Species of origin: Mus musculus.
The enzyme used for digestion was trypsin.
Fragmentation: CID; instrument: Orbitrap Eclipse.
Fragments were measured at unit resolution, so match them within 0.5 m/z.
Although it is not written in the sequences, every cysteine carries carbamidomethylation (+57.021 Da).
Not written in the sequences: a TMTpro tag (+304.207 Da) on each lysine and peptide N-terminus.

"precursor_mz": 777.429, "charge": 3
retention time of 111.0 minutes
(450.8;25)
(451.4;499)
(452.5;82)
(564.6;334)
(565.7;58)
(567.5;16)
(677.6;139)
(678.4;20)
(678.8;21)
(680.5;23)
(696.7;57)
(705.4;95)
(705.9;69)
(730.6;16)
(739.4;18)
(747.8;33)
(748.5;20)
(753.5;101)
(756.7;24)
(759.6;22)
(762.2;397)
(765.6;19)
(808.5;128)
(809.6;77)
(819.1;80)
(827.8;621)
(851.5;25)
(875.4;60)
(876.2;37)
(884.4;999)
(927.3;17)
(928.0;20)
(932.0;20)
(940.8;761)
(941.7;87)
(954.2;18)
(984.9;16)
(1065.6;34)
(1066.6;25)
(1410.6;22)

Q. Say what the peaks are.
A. y1 451.4, y1 isotope 452.5, y2 564.6, y2 isotope 565.7, y3 677.6, y3 isotope 678.4, b3 680.5, b10++ 705.4, b11++ 762.2, y4 808.5, y4 isotope 809.6, b12++ 827.8, b5 851.5, b13++ 884.4, b14++ 940.8, b7 1065.6, b7 isotope 1066.6

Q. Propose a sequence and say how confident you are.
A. NFNGNTLDNDIMLIK
Confidence in the match: high, 99%